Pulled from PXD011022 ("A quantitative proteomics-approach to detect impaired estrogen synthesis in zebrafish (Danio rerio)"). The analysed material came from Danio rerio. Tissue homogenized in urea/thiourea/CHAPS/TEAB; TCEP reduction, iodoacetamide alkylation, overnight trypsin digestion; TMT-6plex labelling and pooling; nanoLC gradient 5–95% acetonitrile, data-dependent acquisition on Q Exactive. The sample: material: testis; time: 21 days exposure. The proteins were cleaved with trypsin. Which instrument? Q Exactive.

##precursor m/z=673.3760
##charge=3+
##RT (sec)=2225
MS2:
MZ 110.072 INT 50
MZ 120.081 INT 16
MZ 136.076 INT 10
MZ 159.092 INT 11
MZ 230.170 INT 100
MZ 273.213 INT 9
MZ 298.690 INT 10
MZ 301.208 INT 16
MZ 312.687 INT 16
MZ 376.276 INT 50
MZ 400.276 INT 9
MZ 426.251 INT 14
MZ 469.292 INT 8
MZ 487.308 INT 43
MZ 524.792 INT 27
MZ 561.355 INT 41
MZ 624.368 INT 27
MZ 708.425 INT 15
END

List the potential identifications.
(tmt)-AVSHLNNTMLFGQK(tmt) - near certain, 99%

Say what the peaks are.
110.07 -> immonium H; 120.08 -> immonium F; 230.17 -> cleaved tag; 273.21 -> a(1)+; 301.21 -> b(1)+; 312.69 -> b(4)++; 376.28 -> y(1)+; 400.28 -> b(2)+; 426.25 -> b(6)++; 487.31 -> b(3)+; 524.79 -> b(8)-H2O++; 561.36 -> y(3)+; 624.37 -> b(4)+; 708.43 -> y(4)+

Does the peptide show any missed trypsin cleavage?
None present.

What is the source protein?
Heterogeneous nuclear ribonucleoprotein L (hnrnpl, Q7ZW09), residues 382 to 395.